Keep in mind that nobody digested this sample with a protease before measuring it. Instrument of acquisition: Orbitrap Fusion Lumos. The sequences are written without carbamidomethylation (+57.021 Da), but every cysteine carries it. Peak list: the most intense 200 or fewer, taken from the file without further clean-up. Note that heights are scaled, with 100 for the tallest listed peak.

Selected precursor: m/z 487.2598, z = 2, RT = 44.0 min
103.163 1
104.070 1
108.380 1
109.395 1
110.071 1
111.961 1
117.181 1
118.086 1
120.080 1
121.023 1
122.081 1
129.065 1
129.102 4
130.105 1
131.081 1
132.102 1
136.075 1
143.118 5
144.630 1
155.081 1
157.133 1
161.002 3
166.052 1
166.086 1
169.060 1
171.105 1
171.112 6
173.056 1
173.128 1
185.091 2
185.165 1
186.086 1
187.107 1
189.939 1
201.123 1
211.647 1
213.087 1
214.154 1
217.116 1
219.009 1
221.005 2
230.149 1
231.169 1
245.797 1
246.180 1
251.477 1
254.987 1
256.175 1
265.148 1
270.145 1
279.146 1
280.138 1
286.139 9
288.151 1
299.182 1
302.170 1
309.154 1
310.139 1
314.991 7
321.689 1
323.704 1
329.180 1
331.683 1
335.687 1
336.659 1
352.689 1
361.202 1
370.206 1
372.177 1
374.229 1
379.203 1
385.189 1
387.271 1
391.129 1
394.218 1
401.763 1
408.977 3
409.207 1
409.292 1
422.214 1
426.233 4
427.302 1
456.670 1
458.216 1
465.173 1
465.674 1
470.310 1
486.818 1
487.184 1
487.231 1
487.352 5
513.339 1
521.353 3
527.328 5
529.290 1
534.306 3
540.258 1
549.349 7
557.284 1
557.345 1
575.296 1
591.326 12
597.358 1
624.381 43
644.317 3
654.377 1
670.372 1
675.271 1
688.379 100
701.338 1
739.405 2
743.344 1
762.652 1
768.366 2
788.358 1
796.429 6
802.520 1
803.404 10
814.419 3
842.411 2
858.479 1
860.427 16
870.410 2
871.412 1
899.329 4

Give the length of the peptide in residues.
Residues: 9.

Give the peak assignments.
132.102: y1, 231.169: y2, 387.271: y3, 534.306: y4, 591.326: y5, 688.379: y6, 803.404: y7, 860.427: y8, 171.112: b2, 286.139: b3, 743.344: b7, 372.177: b7(2+), 842.411: b8, 470.310: y4-CH4SO, 527.328: y5-CH4SO, 624.381: y6-CH4SO, 739.405: y7-CH4SO, 796.429: y8-CH4SO, 143.118: a2, 814.419: a8, 155.081: internal-PG, 173.056: internal-GD, 185.091: internal-DP-CO, 213.087: internal-DP, 256.175: internal-RV, 458.216: internal-PGM[Oxidation]R, 557.284: internal-PGM[Oxidation]RV

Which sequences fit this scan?
LGDPGM[Oxidation]RVL
Assignment confidence: 0.99

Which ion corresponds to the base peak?
The annotation at m/z 688.379 is y6, which stands for the last 6 residues (PGMRVL), charge 1+.

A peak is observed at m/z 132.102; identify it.
At m/z 132.102 the ion is y1, which denotes the last residue (L), charge 1+.

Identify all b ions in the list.
b2, b3, b7 and b8.

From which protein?
NACHT, LRR and PYD domains-containing protein 3 (NLRP3, Q96P20, Homo sapiens), residues 753 to 761.